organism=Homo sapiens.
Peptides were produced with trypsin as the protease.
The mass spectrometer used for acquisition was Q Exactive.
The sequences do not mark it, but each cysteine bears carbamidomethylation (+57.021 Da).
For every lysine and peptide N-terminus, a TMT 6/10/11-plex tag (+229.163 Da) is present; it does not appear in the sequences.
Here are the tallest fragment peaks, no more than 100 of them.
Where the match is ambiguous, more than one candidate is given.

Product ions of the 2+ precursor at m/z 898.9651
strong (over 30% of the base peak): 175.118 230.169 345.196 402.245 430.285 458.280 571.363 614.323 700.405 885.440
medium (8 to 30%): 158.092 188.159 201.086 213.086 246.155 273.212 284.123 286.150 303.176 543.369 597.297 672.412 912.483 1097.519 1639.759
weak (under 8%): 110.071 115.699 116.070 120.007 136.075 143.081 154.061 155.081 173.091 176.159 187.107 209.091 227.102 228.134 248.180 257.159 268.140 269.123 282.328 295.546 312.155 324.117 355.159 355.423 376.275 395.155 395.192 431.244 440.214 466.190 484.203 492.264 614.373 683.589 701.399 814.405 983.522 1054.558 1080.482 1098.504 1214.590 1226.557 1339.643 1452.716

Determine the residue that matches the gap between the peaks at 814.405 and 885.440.
A gap of 71.035 fits alanine (A), residue mass 71.037.

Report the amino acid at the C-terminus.
That is arginine (R).

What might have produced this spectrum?
- DILEPDAAEPDVQR | very high

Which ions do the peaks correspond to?
143.081 -> internal-AA; 158.092 -> y1-NH3; 173.091 -> internal-AE-CO; 175.118 -> y1; 201.086 -> internal-AE; 209.091 -> internal-EP-H2O; 213.086 -> internal-PD; 227.102 -> internal-EP; 228.134 -> internal-VQ; 230.169 -> cleaved tag; 284.123 -> internal-PDA; 286.150 -> y2-NH3; 303.176 -> y2; 312.155 -> internal-PDV; 345.196 -> b1; 355.159 -> internal-PDAA; 402.245 -> y3; 430.285 -> a2; 440.214 -> internal-PDVQ; 458.280 -> b2; 484.203 -> internal-PDAAE; 543.369 -> a3; 571.363 -> b3; 597.297 -> y5-NH3; 614.323 -> y5; 672.412 -> a4; 700.405 -> b4; 814.405 -> y7; 885.440 -> y8; 912.483 -> b6; 983.522 -> b7; 1054.558 -> b8; 1097.519 -> y10; 1226.557 -> y11; 1339.643 -> y12; 1452.716 -> y13

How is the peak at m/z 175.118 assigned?
The identity of the m/z 175.118 peak is y1: the last residue (R), charge 1+.